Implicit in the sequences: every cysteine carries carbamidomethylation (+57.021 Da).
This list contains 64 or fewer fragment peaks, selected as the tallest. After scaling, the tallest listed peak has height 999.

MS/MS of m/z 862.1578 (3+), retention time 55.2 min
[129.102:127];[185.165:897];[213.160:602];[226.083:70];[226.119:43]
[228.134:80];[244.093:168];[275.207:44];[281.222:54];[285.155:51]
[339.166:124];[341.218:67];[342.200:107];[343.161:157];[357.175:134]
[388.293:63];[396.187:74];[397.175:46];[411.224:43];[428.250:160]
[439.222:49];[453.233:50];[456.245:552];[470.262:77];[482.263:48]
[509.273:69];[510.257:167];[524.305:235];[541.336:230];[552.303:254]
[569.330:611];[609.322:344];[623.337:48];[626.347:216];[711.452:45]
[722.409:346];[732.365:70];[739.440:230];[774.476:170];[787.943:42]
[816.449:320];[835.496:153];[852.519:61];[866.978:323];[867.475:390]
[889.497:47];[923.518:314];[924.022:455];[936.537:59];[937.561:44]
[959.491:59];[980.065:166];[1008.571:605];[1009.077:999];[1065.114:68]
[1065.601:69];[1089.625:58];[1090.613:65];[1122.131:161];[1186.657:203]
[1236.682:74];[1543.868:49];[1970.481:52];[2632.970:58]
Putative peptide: IVENLGILTGPQLFSLN(+0.98)KEELKK
Confidence: 99%
Mods: deamidation on N17 | Chemical formula: C118H198N28O36 | Calculated monoisotopic mass: 2583.4524 Da | Error: -0.3 ppm | Bonds covered: 15 of 22 | Taxon: Homo sapiens
Assigned peaks: 1009.077 -> y18++ isotope, 185.165 -> a2, 569.330 -> b5, 1008.571 -> y18++, 213.160 -> b2, 456.245 -> b4, 924.022 -> y16++ isotope, 867.475 -> y15++ isotope, 722.409 -> b7-NH3, 609.322 -> b6-NH3, 866.978 -> y15++, 816.449 -> y14++, 923.518 -> y16++, 552.303 -> b5-NH3, 541.336 -> a5, 739.440 -> b7, 626.347 -> b6, 1186.657 -> y21++, 774.476 -> y6, 244.093 -> internal EN, 980.065 -> y17++, 1122.131 -> y20++, 428.250 -> a4, 343.161 -> internal VEN, 835.496 -> b8-NH3, 357.175 -> internal ENL, 129.102 -> y1-H2O, 339.166 -> internal ENL-H2O, 342.200 -> b3, 228.134 -> internal NL, 1236.682 -> y10, 226.083 -> internal EN-H2O, 1065.114 -> y19++, 1090.613 -> b11-NH3, 388.293 -> y3, 852.519 -> b8, 936.537 -> b9-NH3, 1089.625 -> y9, 285.155 -> internal NLG, 439.222 -> b4-NH3, 889.497 -> y7, 275.207 -> y2, 226.119 -> internal PQ, 787.943 -> y13++

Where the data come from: The sample was prepared from Homo sapiens. The peptides come from proteins digested with trypsin. For these spectra the fragmentation method was HCD.